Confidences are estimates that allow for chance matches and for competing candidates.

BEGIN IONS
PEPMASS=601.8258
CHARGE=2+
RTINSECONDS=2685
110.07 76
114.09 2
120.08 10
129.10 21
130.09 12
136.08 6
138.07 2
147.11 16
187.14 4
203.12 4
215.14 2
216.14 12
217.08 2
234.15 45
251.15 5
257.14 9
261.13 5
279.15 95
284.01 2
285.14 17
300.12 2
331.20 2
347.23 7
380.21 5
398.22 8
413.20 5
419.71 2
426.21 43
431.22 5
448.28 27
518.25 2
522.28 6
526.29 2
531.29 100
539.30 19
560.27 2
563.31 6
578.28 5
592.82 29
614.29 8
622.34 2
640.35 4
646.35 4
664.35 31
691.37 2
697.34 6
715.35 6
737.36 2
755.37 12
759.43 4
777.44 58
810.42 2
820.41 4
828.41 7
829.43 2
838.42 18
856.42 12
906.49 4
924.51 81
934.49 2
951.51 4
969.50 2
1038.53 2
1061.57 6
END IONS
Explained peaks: 147.11: y1 +K, 234.15: y2 +S, 347.23: y3 +L, 448.28: y4 +T, 563.31: y5 +D, 664.35: y6 +T, 777.44: y7 +I, 924.51: y8 +F, 1061.57: y9 +H, 531.29: y9^2, 279.15: b2 +(ac)-VH, 426.21: b3 +F, 539.30: b4 +I, 640.35: b5 +T, 755.37: b6 +D, 856.42: b7 +T, 969.50: b8 +L, 129.10: y1-H2O, 130.09: y1-NH3, 216.14: y2-H2O, 646.35: y6-H2O, 759.43: y7-H2O, 906.49: y8-H2O, 522.28: y9-H2O^2, 261.13: b2-H2O, 622.34: b5-H2O, 737.36: b6-H2O, 838.42: b7-H2O, 419.71: b7-H2O^2, 1038.53: b9-H2O, 114.09: a1, 251.15: a2, 398.22: a3, 592.82: precursor-H2O^2, 187.14: IT-CO internal, 215.14: IT internal, 217.08: TD internal, 257.14: HF-CO internal, 285.14: HF internal, 431.22: ITDT internal, 110.07: imm(H), 120.08: imm(F)
Suggested sequence: (ac)-VHFITDTLSK (0.99)
Mods: acetylation on the N-terminus
Molecular formula: C55H87N13O17
Protein: DNA polymerase beta (POLB, P06746)
Measured neutral mass: 1201.637 Da
Residues whose order the peaks leave open: none

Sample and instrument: Species: Homo sapiens. The digest was prepared with trypsin. Fragment ions were generated by HCD.